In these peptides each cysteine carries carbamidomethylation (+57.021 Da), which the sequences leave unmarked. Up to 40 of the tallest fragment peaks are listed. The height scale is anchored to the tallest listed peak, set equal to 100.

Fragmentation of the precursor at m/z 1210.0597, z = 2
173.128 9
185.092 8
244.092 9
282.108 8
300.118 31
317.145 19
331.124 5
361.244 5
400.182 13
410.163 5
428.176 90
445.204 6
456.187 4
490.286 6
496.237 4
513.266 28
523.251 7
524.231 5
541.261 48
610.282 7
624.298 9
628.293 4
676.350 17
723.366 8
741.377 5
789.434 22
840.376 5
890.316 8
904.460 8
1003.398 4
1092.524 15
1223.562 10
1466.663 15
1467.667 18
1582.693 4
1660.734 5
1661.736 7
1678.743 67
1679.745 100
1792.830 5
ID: TVPSDQIPDGWMGMDIGEETIK, probability 0.90
Modifications: none | Formula: C104H163N25O37S2 | Calculated mass: 2418.1083 Da | Bonds covered: 10 of 21 | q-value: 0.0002 | Protein match: Phosphoglycerate kinase (pgk, A3DBQ0) | Location: 284-305 | Organism: Acetivibrio thermocellus | Measured neutral mass: 2418.105 Da
Assigned peaks: 361.244 -> y3, 490.286 -> y4, 676.350 -> y6, 789.434 -> y7, 904.460 -> y8, 1092.524 -> y10, 1223.562 -> y11, 1466.663 -> y13, 1678.743 -> y15, 628.293 -> b6, 741.377 -> b7, 1660.734 -> y15-H2O, 610.282 -> b6-H2O, 723.366 -> b7-H2O, 173.128 -> a2, 282.108 -> int PSD-H2O, 300.118 -> int PSD, 331.124 -> int SDQ, 428.176 -> int PSDQ, 456.187 -> int PDGW, 541.261 -> int PSDQI, 1467.667 -> y13 isotope, 1661.736 -> y15-H2O isotope, 1679.745 -> y15 isotope

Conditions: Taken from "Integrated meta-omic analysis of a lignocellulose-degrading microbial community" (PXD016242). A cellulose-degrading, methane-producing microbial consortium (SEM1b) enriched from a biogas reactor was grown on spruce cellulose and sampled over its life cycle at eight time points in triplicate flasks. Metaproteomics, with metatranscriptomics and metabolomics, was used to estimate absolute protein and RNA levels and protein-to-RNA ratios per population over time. Sample conditions: organism: SEM1b microbial consortium (Ruminiclostridium thermocellum, Coprothermobacter proteolyticus, Methanothermobacter thermautotrophicus and others); material: cells from culture; medium: spruce cellulose medium; time: 18 h. Protease for the digest: trypsin. Peptides were fragmented with HCD and the spectra were recorded on Q Exactive.